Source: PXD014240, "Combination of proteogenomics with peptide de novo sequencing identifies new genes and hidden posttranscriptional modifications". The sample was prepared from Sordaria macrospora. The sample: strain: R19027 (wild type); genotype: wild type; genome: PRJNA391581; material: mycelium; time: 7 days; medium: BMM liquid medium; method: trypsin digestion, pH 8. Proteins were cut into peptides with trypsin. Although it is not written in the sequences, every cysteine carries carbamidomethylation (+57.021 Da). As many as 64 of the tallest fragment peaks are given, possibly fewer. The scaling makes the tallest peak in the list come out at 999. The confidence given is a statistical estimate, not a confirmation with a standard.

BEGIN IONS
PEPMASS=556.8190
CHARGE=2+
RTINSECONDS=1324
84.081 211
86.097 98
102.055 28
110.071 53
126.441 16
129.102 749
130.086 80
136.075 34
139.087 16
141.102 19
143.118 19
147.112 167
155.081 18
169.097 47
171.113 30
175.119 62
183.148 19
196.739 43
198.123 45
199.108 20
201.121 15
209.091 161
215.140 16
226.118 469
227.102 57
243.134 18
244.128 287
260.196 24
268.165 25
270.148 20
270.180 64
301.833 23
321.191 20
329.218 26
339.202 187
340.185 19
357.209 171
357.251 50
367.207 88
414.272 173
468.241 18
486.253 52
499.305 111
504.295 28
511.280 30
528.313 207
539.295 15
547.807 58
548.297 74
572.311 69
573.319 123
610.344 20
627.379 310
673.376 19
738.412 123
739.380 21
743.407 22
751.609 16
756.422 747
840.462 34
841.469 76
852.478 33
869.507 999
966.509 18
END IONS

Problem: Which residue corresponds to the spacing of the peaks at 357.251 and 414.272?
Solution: Delta = 57.021; match: glycine (G) (residue mass 57.021).

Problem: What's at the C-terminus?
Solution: K, lysine.

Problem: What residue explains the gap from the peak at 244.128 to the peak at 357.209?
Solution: The two peaks differ by 113.081; this matches leucine or isoleucine (L/I), residue mass 113.084.

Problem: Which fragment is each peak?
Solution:
* 84.081 = immonium K-NH3
* 86.097 = immonium L/I
* 102.055 = immonium E
* 129.102 = y1-H2O
* 130.086 = y1-NH3
* 147.112 = y1
* 155.081 = int. GP
* 215.140 = int. LE-CO
* 226.118 = b2-H2O
* 227.102 = b2-NH3
* 243.134 = int. LE
* 244.128 = b2
* 260.196 = y2
* 268.165 = int. GPI
* 329.218 = a3
* 339.202 = b3-H2O
* 340.185 = b3-NH3
* 357.209 = b3
* 357.251 = y3
* 414.272 = y4
* 468.241 = b4-H2O
* 486.253 = b4
* 499.305 = y9++
* 511.280 = y5-NH3
* 528.313 = y5
* 547.807 = parent-H2O++
* 548.297 = parent-NH3++
* 627.379 = y6
* 738.412 = y7-H2O
* 756.422 = y7
* 852.478 = y8-NH3
* 869.507 = y8

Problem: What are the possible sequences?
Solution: DKLEVNGPIK (0.99)

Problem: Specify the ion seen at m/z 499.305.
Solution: m/z 499.305 is identified as y9++, representing the last 9 residues (KLEVNGPIK), charge 2+.

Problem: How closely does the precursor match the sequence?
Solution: The computed m/z is 556.8191; the error is therefore -0.2 ppm.